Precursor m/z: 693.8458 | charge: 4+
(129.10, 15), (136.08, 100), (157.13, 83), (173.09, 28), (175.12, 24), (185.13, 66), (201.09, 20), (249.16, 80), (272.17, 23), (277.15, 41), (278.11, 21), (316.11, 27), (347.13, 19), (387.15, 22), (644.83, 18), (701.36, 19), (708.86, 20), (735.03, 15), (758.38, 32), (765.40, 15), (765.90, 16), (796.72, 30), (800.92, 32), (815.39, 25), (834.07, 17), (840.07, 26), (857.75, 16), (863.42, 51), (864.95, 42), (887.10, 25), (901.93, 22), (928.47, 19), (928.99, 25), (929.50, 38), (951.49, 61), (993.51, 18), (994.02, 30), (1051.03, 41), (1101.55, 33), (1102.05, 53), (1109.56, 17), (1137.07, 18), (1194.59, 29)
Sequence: LAAEDATN(deam)EKQALQGEREGLEETLR
How sure: 99%
Formula: C114H190N34O46
Explained intensity: 62%
Bond coverage: 14 of 24
Protein's organism: Homo sapiens
Neutral mass: 2771.354 Da
Order not fixed by the main ion series: A3-E4, G15-L24
Fragment annotation: 157.13 = a(2); 185.13 = b(2); 1102.05 = y(19)^2 M+1; 863.42 = y(23)^3; 864.95 = y(15)^2; 1051.03 = y(18)^2; 929.50 = y(16)^2 M+1; 1101.55 = y(19)^2; 758.38 = y(20)^3; 800.92 = y(14)^2; 796.72 = y(21)^3; 994.02 = y(17)^2 M+1; 1194.59 = y(21)^2; 173.09 = int. AT; 316.11 = int. AED; 928.99 = y(16)^2; 887.10 = y(24)^3; 175.12 = y(1); 387.15 = int. AAED; 708.86 = y(12)^2; 201.09 = int. AE; 928.47 = y(8)-H2O; 1137.07 = y(20)^2; 644.83 = y(11)^2; 993.51 = y(17)^2; 765.90 = y(13)^2 M+1; 765.40 = y(13)^2

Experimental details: This sample is of Homo sapiens origin. Sample conditions: clinical group: histologically normal; time: adult; material: spinal cord; extract: basic reversed-phase peptide fractionation; method: basic reversed-phase fractionation, LTQ Orbitrap Elite; fraction: 19. The peptides come from proteins digested with trypsin. Fragmentation: HCD.